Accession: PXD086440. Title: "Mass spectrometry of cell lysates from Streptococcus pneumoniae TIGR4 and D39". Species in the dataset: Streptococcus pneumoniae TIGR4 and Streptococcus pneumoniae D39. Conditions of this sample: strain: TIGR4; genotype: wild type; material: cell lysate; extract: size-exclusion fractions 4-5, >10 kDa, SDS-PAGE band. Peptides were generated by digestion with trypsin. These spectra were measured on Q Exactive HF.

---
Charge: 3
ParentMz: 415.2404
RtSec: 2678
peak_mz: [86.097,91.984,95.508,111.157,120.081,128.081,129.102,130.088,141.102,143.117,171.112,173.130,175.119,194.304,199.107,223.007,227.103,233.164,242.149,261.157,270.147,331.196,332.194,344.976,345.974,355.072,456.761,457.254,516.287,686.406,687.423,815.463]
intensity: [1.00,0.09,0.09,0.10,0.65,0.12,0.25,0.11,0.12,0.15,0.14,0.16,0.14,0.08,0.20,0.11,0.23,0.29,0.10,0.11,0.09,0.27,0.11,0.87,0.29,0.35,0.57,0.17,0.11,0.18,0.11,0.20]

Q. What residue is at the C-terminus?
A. K, lysine.

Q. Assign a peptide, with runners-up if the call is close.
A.
1. LFAPEVQKPSK: 99%

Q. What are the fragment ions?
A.
86.097 L/I immonium
120.081 F immonium
129.102 y1-H2O
130.088 y1-NH3
199.107 int. PE-CO
227.103 int. PE
233.164 a2
261.157 b2
331.196 y3
332.194 b3
456.761 y8(2+)
457.254 b8(2+)
686.406 y6
815.463 y7

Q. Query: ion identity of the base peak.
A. The peak at m/z 86.097 belongs to L/I immonium, i.e. the immonium ion of leucine or isoleucine.

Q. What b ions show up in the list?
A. b2, b3 and b8.

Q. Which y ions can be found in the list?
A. y3, y6, y7 and y8.

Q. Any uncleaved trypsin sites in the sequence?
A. The peptide contains none.